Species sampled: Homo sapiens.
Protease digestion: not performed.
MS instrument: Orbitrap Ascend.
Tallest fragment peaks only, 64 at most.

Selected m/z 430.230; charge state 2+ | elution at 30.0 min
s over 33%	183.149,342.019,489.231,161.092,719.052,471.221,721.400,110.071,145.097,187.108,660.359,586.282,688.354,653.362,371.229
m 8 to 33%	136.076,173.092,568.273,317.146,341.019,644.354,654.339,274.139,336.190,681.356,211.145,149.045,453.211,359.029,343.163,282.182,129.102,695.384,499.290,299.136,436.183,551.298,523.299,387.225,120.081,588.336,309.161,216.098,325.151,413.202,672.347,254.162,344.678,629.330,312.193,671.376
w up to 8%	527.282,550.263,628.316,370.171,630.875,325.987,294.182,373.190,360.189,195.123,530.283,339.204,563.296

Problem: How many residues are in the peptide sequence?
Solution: Its length is 9 residues.

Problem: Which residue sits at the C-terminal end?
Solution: Alanine [A].

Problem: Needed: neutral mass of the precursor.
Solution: Take the m/z, subtract 1.00728, multiply what remains by 2, and you get 858.445 Da.

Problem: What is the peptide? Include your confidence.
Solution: TATSQPIAA
Estimated confidence: confident

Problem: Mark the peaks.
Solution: 161.092: y2; 371.229: y4; 499.290: y5; 173.092: b2; 274.139: b3; 489.231: b5; 586.282: b6; 343.163: b4-H2O; 471.221: b5-H2O; 568.273: b6-H2O; 681.356: b7-H2O; 145.097: a2; 282.182: int. PIA; 299.136: int. TSQ-H2O; 317.146: int. TSQ; 339.204: int. QPI

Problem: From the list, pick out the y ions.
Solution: y2, y4 and y5.